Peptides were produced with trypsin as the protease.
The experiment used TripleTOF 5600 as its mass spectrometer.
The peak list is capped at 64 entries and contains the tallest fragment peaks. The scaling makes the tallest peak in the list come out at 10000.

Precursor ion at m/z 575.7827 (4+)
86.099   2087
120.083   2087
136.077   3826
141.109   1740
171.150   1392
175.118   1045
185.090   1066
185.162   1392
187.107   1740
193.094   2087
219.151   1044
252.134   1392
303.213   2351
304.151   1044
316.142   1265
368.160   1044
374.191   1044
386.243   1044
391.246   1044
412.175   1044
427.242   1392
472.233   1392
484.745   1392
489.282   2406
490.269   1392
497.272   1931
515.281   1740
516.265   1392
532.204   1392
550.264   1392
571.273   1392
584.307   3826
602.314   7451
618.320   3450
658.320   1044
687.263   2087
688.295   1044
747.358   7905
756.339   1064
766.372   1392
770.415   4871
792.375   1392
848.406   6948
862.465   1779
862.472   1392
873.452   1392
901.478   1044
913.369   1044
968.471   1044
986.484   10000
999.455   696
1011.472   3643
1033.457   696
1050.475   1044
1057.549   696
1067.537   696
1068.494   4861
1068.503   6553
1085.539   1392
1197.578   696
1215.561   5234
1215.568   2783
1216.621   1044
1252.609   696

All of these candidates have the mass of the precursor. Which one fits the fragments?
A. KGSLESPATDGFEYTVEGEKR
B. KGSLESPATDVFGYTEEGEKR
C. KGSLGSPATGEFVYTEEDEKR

Final answer: B, KGSLESPATDVFGYTEEGEKR. The counts of b and y ions that match are 11 for A, 17 for B and 5 for C.

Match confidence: 99%
Fragment ions:
* 86.099 = imm L/I
* 120.083 = imm F
* 136.077 = imm Y
* 175.118 = y1
* 185.090 = int. SP
* 303.213 = y2
* 368.160 = int. FGY
* 374.191 = y6^2
* 386.243 = b4
* 484.745 = b10-H2O^2
* 489.282 = y4
* 497.272 = b5-H2O
* 515.281 = b5
* 571.273 = prec-H2O^4
* 584.307 = b6-H2O
* 602.314 = b6
* 618.320 = y5
* 747.358 = y6
* 770.415 = b8
* 792.375 = y14-H2O^2
* 848.406 = y7
* 968.471 = b10-H2O
* 986.484 = b10
* 999.455 = b19^2
* 1011.472 = y8
* 1050.475 = y9-H2O
* 1057.549 = a11
* 1067.537 = b11-H2O
* 1068.494 = y9
* 1068.503 = b11-NH3
* 1085.539 = b11
* 1215.561 = y10
* 1215.568 = b12-NH3